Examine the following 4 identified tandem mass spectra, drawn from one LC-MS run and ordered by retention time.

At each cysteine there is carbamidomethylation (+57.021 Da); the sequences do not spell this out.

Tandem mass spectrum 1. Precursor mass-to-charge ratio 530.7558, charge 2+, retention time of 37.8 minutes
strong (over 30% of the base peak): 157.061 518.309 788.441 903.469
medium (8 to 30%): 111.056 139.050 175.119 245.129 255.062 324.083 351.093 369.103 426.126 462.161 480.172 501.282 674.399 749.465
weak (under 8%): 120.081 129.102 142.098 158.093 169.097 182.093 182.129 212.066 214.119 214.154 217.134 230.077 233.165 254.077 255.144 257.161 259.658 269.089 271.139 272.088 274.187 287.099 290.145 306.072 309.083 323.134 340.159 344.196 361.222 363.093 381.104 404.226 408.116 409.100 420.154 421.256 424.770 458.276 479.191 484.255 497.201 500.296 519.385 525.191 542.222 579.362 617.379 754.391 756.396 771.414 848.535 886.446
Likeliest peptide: (ac)-DDNGVPFVR
Match probability: 0.99
Competing matches: none close
Theoretical neutral mass: 1059.4985 Da
Bonds covered: 8 of 8
Protein: Fructose-bisphosphate aldolase C (ALDOC, P09972)
Location: 88-96
Ion assignments:
y1	175.119
y2	274.187
y3	421.256
y4	518.309
y4++	259.658
y5	617.379
y6	674.399
y7	788.441
y8	903.469
y1-NH3	158.093
y2-NH3	257.161
y3-NH3	404.226
y4-H2O	500.296
y4-NH3	501.282
y7-NH3	771.414
y8-NH3	886.446
b2-H2O	255.062
b3-H2O	369.103
b4-H2O	426.126
b5-H2O	525.191
internal-PF-CO	217.134
internal-DN	230.077
internal-PF	245.129
internal-NGV	271.139
internal-DNG	287.099
internal-VPF	344.196
Imm-F	120.081

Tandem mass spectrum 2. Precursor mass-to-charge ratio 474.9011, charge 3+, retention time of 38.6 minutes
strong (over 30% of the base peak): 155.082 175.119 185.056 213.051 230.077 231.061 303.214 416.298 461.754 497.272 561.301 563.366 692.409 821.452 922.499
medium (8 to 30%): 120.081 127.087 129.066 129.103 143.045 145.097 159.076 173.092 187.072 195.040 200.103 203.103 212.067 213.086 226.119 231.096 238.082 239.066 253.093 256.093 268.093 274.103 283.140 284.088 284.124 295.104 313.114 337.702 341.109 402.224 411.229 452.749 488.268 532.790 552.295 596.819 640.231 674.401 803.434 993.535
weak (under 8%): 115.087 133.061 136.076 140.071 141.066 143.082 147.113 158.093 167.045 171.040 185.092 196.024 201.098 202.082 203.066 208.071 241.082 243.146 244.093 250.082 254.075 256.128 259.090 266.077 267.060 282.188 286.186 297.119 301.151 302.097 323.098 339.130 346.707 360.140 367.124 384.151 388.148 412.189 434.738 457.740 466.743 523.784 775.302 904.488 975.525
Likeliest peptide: DN(deam)AGAATEEFIKR
Match probability: 0.99
Competing matches: none close
Theoretical neutral mass: 1421.6787 Da
Bonds covered: 11 of 12
Protein: Fructose-bisphosphate aldolase C (ALDOC, P09972)
Location: 319-331
Ion assignments:
y1	175.119
y2	303.214
y3	416.298
y4	563.366
y4++	282.188
y5	692.409
y5++	346.707
y6	821.452
y6++	411.229
y7	922.499
y7++	461.754
y8	993.535
y8++	497.272
y9++	532.790
y10++	561.301
y11++	596.819
b2	231.061
b3	302.097
y1-NH3	158.093
y2-NH3	286.186
y5-H2O	674.401
y5-H2O++	337.702
y6-H2O	803.434
y6-H2O++	402.224
y7-H2O	904.488
y7-H2O++	452.749
y8-H2O	975.525
y8-H2O++	488.268
y9-H2O++	523.784
y10-H2O++	552.295
b2-H2O	213.051
b3-H2O	284.088
b4-H2O	341.109
a2	203.066
a3	274.103
internal-AA-CO	115.087
internal-AG	129.066
internal-AA	143.082
internal-AT-CO	145.097
internal-AT-H2O	155.082
internal-N(deam)A-CO	159.076
internal-AT	173.092
internal-N(deam)A	187.072
internal-AGA	200.103
internal-TE-CO	203.103
internal-TE-H2O	213.086
internal-TE	231.096
internal-EE-H2O	241.082
internal-N(deam)AG	244.093
internal-EE	259.090
internal-GAAT	301.151
internal-TEE	360.140
Imm-F	120.081

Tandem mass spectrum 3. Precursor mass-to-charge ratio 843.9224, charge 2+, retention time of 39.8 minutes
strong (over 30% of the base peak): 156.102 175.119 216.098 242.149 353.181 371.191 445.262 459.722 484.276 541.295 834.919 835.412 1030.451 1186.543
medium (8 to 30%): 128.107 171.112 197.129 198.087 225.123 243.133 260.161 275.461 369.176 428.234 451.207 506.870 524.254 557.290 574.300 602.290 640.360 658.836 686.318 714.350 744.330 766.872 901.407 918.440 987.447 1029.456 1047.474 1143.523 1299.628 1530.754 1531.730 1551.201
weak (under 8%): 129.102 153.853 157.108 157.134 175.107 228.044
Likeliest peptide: (ac)-LSQIGVENTEENRR
Match probability: 0.99
Competing matches: none close
Theoretical neutral mass: 1685.8333 Da
Bonds covered: 10 of 13
Protein: Fructose-bisphosphate aldolase C (ALDOC, P09972)
Location: 44-57
Ion assignments:
y1	175.119
y3	445.262
y4	574.300
y7	918.440
y7++	459.722
y8	1047.474
y8++	524.254
y10++	602.290
y11++	658.836
y13	1531.730
b1	156.102
b2	243.133
b3	371.191
b4	484.276
b5	541.295
b6	640.360
y1-H2O	157.108
y3-NH3	428.234
y4-NH3	557.290
y5-NH3	686.318
y7-NH3	901.407
y7-NH3++	451.207
y8-H2O	1029.456
y8-NH3	1030.451
y10-NH3	1186.543
y11-NH3	1299.628
y12-NH3++	714.350
b2-H2O	225.123
b3-H2O	353.181
a1	128.107
parent-H2O++	834.919
parent-NH3++	835.412
internal-IG	171.112
internal-SQ-H2O	198.087
internal-SQ	216.098
internal-QI	242.149

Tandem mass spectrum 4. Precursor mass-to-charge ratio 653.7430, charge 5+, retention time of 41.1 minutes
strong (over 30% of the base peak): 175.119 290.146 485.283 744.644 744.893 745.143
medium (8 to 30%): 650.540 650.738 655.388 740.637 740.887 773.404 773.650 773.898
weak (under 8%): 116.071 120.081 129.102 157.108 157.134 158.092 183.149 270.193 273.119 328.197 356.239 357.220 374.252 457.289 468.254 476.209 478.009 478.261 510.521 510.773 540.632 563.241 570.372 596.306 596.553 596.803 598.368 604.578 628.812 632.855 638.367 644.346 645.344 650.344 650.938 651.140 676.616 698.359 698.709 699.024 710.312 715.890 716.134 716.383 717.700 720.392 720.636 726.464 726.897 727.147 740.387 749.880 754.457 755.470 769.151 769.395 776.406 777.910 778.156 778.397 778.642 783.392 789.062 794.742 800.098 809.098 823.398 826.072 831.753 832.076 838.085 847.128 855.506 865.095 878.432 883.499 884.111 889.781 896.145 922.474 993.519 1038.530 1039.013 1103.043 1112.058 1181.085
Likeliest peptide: RLSQIGVENTEENRRLYRQVLFSADDR
Match probability: 0.99
Competing matches: none close
Theoretical neutral mass: 3263.6759 Da
Bonds covered: 14 of 26
Protein: Fructose-bisphosphate aldolase C (ALDOC, P09972)
Location: 43-69
Ion assignments:
y1	175.119
y2	290.146
y4	476.209
y5	563.241
y6	710.312
y7	823.398
y8	922.474
y19+++	794.742
y22+++	889.781
b2	270.193
b3	357.220
b4	485.283
b5	598.368
b6	655.388
b6++	328.197
b7	754.457
b8	883.499
y1-H2O	157.108
y1-NH3	158.092
y2-NH3	273.119
b4-NH3	468.254
b6-NH3	638.367
a4	457.289
a5	570.372
a7	726.464
a8	855.506
parent-NH3^5	650.344
Imm-F	120.081
parent-NH3^5 iso1	650.540
parent-NH3^5 iso2	650.738
parent-NH3^5 iso3	650.938

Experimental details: Source species: Homo sapiens. The sample was digested using trypsin. Fragmentation | HCD.